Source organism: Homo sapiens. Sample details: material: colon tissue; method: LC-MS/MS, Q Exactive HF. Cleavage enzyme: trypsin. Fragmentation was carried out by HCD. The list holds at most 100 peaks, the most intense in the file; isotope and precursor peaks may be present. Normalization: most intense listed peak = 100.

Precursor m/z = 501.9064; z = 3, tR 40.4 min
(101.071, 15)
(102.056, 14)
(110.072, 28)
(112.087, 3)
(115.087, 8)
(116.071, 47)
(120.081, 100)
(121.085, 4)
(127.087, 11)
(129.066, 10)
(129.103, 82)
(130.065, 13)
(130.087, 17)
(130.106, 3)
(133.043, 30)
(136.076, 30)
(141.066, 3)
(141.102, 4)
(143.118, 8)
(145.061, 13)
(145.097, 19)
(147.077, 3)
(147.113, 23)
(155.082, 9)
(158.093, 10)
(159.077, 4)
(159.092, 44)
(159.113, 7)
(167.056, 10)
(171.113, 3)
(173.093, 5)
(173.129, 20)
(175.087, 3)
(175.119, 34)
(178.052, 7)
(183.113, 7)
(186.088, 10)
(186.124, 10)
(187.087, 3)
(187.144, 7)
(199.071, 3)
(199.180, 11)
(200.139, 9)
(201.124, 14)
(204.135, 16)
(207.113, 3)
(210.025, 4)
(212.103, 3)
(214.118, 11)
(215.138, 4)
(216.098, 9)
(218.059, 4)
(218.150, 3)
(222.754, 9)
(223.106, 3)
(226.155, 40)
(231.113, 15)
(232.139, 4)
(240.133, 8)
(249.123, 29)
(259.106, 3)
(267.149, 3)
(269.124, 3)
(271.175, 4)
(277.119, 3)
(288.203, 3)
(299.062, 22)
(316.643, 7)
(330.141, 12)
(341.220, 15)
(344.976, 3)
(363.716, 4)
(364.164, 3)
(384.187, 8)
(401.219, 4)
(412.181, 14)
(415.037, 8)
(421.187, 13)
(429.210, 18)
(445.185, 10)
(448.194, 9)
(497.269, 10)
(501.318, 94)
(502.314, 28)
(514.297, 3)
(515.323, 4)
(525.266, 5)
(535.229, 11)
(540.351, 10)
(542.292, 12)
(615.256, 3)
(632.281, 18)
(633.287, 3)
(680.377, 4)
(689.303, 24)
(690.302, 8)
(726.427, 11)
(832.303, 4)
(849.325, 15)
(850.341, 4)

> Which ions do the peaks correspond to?
147.113: y1 +K, 204.135: y2 +G, 364.164: y3 +C(+57.02), 421.187: y4 +G, 535.229: y5 +N, 632.281: y6 +P, 316.643: y6^2+, 689.303: y7 +G, 145.061: b2 +SG, 216.098: b3 +A, 330.141: b4 +N, 429.210: b5 +V, 542.292: b6 +L, 129.103: y1-H2O, 130.087: y1-NH3, 186.124: y2-H2O, 615.256: y6-NH3, 832.303: y8-NH3, 412.181: b5-NH3, 525.266: b6-NH3, 514.297: a6, 133.043: immonium C(cam), 130.106: y1-H2O M+1, 633.287: y6 M+1, 690.302: y7 M+1

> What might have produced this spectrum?
SGANVLIC(+57.02)GPNGC(+57.02)GK (99%)

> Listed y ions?
y1, y2, y3, y4, y5, y6 and y7.

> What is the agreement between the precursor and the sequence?
The error is +0.3 ppm, given a calculated m/z of 501.9063.

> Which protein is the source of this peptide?
ATP-binding cassette sub-family D member 3 (ABCD3, P28288), residues 465 to 479.

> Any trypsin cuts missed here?
Missed sites: 0.